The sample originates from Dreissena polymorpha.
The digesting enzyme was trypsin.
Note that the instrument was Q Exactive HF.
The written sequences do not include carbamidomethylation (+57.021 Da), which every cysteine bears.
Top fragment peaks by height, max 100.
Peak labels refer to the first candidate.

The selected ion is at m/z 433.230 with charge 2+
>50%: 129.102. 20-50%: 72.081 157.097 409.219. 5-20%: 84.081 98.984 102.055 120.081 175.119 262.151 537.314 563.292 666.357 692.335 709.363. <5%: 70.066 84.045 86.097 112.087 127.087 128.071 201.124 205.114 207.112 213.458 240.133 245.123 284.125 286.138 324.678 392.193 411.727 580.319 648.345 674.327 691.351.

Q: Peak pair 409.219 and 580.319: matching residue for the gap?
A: A gap of 171.100 fits lysine (K) with carbamylation, residue mass 171.101.

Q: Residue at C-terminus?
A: That is arginine (R).

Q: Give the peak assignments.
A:
175.119,y1
262.151,y2
409.219,y3
580.319,y4
709.363,y5
157.097,b2
286.138,b3
245.123,y2-NH3
392.193,y3-NH3
563.292,y4-NH3
692.335,y5-NH3
129.102,a2
72.081,imm. V
84.045,imm. E-H2O
102.055,imm. E
112.087,imm. R-NH3
120.081,imm. F

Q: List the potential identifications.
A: GVEK(carb)FSR - 0.90

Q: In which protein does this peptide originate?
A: Thymosin beta (DPMN_113171, A0A9D4KH13), residues 148 to 154.

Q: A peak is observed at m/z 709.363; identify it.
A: Peak at m/z 709.363, assigned y5: the last 5 residues (EKFSR), charge 1+.